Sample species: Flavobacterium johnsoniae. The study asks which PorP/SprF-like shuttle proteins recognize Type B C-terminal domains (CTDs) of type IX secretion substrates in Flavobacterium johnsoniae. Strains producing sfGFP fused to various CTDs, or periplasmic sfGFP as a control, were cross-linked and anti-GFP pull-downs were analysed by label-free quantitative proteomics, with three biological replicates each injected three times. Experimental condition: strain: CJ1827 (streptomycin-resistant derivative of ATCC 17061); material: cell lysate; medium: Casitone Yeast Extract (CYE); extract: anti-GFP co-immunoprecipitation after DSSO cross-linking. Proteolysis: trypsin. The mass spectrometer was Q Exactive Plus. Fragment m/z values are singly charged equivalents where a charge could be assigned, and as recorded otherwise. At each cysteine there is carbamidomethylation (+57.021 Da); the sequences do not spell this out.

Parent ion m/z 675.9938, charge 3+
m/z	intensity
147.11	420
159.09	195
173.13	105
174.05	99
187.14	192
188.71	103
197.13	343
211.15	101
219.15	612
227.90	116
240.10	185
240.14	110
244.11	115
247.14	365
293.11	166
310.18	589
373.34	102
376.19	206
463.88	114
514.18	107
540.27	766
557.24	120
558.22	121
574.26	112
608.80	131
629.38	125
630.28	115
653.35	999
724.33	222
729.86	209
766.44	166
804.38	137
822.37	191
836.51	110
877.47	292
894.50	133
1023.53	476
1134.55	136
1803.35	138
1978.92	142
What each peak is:
mz,ion
147.11,y1
310.18,y2
540.27,y4
653.35,y5
766.44,y6
894.50,y7
1023.53,y8
247.14,b2
376.19,b3
877.47,y7-NH3
574.26,b5-H2O
822.37,b7-H2O
219.15,a2
293.11,YE internal
Proposed sequence: FVESEFTYEQLLTEYK
Reliability: confident
Modified residues: none
Elemental formula: C95H136N18O31
Explained intensity: 60%
Cleavages seen: 9 of 15
Source protein: Redoxin (BKM63_20080, A0A1J7C3G7)
Residues: 141-156
Organism: Flavobacterium johnsoniae